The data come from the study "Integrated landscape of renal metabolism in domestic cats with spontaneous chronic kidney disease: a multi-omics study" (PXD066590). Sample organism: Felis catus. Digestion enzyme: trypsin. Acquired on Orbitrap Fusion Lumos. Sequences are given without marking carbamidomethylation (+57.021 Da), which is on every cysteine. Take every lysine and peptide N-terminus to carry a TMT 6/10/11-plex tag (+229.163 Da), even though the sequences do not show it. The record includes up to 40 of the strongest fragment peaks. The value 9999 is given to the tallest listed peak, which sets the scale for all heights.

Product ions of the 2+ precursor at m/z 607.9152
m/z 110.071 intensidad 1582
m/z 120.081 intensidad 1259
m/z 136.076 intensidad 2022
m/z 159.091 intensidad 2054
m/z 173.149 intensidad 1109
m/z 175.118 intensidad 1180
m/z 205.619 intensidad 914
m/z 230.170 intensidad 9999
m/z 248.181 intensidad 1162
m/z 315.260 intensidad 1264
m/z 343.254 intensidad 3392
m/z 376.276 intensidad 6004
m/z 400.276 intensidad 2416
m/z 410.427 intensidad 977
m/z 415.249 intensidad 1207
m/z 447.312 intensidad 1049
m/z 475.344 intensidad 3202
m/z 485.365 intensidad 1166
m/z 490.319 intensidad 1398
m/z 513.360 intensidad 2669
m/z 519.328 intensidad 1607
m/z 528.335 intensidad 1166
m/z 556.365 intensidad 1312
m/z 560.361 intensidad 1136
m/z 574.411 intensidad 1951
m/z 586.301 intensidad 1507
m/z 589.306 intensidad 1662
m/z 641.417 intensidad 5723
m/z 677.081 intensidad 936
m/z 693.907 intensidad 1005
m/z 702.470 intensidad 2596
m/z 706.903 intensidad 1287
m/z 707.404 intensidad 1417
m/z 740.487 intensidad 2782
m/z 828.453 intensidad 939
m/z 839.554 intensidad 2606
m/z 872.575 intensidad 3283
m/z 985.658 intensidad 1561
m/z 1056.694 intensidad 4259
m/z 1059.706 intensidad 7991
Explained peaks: 376.276 = y(1) +K, 475.344 = y(2) +V, 574.411 = y(3) +V, 702.470 = y(4) +Q, 872.575 = y(6) +GL, 343.254 = b(1) +L, 400.276 = b(2) +G, 513.360 = b(3) +L, 641.417 = b(4) +Q, 740.487 = b(5) +V, 839.554 = b(6) +V, 315.260 = a(1), 485.365 = a(3), 230.170 = whole tag
Proposed sequence: LGLQVVK
Posterior probability: 0.99
PTMs: only the fixed ones
Theoretical neutral mass: 1213.8164 Da
Precursor mass error: -0.4 ppm
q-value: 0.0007
Species: Felis catus
Observed mass: 1213.816 Da